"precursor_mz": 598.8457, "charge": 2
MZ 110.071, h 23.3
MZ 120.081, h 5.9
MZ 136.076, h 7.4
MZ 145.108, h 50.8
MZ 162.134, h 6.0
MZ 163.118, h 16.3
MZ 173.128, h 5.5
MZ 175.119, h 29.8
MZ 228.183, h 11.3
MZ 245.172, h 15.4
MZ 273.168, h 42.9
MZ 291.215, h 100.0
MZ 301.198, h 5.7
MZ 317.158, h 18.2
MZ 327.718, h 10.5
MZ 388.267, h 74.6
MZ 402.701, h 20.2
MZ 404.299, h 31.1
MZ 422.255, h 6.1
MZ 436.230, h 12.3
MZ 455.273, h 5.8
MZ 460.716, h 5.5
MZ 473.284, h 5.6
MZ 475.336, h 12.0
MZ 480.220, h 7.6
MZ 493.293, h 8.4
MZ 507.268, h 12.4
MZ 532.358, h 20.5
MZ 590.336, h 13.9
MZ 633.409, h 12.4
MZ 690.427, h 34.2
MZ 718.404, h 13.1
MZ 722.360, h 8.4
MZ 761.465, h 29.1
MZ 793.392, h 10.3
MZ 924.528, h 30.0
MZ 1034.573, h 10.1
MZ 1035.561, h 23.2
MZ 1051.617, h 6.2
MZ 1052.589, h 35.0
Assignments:
- y1, 291.22
- y2, 404.30
- y3, 475.34
- y4, 532.36
- y5, 633.41
- y6, 690.43
- y7, 761.47
- y8, 924.53
- b1, 273.17
- b2, 436.23
- b3, 507.27
- b6, 722.36
- b7, 793.39
- a1, 245.17
- prec-NH3²⁺, 590.34
- imm Y, 136.08
- whole tag, 145.11
Possible identities:
1. [iTRAQ4plex]-QYAGTGALK[iTRAQ4plex]	99%
Molecular formula: C48[13C]6H89N13[15N]2O15 | Theoretical neutral mass: 1195.6805 Da | Intensity explained: 56% | Backbone bonds with an ion: 8 of 8 | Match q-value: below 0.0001 | Protein: Phosphatidylinositol-3-phosphatase SAC1 (Sacm1l, Q9EP69) | Protein positions: 448-456 | Order not fixed by the main ion series: none

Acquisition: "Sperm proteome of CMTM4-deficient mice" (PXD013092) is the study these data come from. Taxonomy: Mus musculus. Sample details: material: sperm; itraq mix: Cmtm4 knockout and wild type. enzyme=trypsin. MS/MS acquired on Q Exactive.